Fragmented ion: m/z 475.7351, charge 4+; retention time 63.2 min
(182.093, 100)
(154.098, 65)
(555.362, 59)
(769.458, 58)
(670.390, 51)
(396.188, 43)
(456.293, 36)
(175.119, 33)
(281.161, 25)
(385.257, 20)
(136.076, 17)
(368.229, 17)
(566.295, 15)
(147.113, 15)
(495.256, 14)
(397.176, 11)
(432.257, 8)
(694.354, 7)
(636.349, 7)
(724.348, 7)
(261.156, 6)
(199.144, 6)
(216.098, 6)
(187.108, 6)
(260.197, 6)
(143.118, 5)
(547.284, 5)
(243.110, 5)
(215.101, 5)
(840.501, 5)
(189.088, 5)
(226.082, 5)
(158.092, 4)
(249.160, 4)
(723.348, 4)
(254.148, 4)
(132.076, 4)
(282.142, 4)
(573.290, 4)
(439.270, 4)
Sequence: NQVAMNPHNTVFDAK[Carboxymethyl]R (confidence 0.40)
Neutral mass: 1898.911 Da
Peak assignments:
(182.093, 100) ?
(154.098, 65) ?
(555.362, 59) ?
(769.458, 58) ?
(670.390, 51) ?
(396.188, 43) b4-NH3
(456.293, 36) ?
(175.119, 33) y1
(281.161, 25) ?
(385.257, 20) ?
(136.076, 17) ?
(368.229, 17) ?
(566.295, 15) ?
(147.113, 15) ?
(495.256, 14) ?
(397.176, 11) ?
(432.257, 8) y3
(694.354, 7) y5
(636.349, 7) ?
(724.348, 7) ?
(261.156, 6) ?
(199.144, 6) ?
(216.098, 6) ?
(187.108, 6) ?
(260.197, 6) ?
(143.118, 5) ?
(547.284, 5) y4
(243.110, 5) b2
(215.101, 5) ?
(840.501, 5) ?
(189.088, 5) ?
(226.082, 5) b2-NH3
(158.092, 4) y1-NH3
(249.160, 4) ?
(723.348, 4) ?
(254.148, 4) ?
(132.076, 4) ?
(282.142, 4) ?
(573.290, 4) y9^2
(439.270, 4) ?

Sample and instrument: The study's record names Caenorhabditis elegans and Homo sapiens. Proteolysis: trypsin. Instrument: Q Exactive HF; fragmentation: HCD.